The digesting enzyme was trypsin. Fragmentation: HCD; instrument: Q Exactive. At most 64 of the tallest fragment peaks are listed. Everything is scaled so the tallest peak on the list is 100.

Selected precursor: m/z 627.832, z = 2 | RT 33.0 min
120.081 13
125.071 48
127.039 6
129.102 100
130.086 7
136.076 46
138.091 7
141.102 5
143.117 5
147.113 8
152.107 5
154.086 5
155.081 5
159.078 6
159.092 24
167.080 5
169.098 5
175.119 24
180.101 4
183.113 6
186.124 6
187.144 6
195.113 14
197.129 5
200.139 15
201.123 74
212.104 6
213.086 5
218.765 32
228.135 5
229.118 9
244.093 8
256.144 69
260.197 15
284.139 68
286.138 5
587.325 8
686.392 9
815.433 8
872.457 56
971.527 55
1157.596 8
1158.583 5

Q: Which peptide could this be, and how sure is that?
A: PWVGEVNIQGR
Probability correct: 0.99

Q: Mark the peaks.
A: 159.092 immonium W, 175.119 y_1, 256.144 a_2, 284.139 b_2, 286.138 internal VGE, 587.325 y_5, 686.392 y_6, 815.433 y_7, 872.457 y_8, 971.527 y_9, 1157.596 y_10